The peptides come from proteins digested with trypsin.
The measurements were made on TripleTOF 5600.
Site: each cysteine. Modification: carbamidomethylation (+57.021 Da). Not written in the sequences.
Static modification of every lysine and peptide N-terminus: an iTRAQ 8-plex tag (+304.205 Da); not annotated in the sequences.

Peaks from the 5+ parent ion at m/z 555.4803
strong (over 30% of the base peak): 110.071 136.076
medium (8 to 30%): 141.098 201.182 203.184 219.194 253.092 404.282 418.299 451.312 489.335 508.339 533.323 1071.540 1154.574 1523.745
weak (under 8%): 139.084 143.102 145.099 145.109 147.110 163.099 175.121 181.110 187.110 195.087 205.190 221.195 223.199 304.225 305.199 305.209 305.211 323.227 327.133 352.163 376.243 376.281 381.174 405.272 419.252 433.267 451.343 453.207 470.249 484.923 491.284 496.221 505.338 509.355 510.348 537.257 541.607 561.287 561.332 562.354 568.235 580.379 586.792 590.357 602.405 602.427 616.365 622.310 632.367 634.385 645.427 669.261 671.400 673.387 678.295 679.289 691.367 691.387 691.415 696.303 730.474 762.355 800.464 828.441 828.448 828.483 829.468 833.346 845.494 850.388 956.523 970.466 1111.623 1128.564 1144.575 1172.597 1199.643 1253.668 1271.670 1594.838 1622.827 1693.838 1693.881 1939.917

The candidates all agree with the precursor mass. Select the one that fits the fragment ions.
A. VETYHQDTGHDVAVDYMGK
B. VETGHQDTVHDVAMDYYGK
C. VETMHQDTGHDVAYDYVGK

VETGHQDTVHDVAMDYYGK, choice B. Totals of matched b and y ions: 4 for A, 19 for B and 4 for C.

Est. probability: 99%
Interpreted peaks: 110.071 = imm. H | 136.076 = imm. Y | 195.087 = int(GH) | 253.092 = int(HD) | 305.211 = tag ion | 327.133 = int(YY) | 352.163 = int(VHD) | 376.281 = a1 | 404.282 = b1 | 451.312 = y1 | 453.207 = int(DTVH) | 470.249 = b10 3+ | 505.338 = a2 | 508.339 = y2 | 533.323 = b2 | 541.607 = b12 3+ | 586.792 = b8 2+ | 616.365 = b3-H2O | 671.400 = y3 | 673.387 = b4-H2O | 691.387 = b4 | 800.464 = a5 | 828.448 = b5 | 956.523 = b6 | 970.466 = b15 2+ | 1071.540 = b7 | 1154.574 = b8-H2O | 1172.597 = b8 | 1271.670 = b9 | 1523.745 = b11 | 1622.827 = b12 | 1693.838 = b13 | 1939.917 = b15